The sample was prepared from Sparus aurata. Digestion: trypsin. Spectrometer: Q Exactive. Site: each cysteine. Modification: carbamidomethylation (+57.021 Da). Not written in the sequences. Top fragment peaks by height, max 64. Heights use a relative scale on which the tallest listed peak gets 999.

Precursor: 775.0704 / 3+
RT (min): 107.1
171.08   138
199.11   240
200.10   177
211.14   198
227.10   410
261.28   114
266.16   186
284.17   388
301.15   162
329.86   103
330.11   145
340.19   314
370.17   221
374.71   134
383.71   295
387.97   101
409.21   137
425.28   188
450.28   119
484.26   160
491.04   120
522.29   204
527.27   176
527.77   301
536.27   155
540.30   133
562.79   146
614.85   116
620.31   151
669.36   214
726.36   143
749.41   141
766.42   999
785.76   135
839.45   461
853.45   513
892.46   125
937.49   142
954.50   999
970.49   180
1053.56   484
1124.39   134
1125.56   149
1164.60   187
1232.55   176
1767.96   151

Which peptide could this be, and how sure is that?
IPEISIADMTAQVTSPSGQIHK
Certainty: 98%

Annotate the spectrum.
- int PE-CO, 199.11
- int AQ, 200.10
- b2, 211.14
- int PE, 227.10
- y2-H2O, 266.16
- y2, 284.17
- int TAQ, 301.15
- b3, 340.19
- int PSGQ, 370.17
- y7-H2O++, 374.71
- y7++, 383.71
- b5-H2O, 522.29
- b5, 540.30
- int PSGQIH, 620.31
- y6, 669.36
- y7, 766.42
- b8, 839.45
- y8, 853.45
- y17++, 892.46
- y9, 954.50
- b9, 970.49
- y10, 1053.56
- y11-NH3, 1164.60

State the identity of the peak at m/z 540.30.
m/z: 540.30 | Ion: b5 | Description: the first 5 residues (IPEIS), charge 1+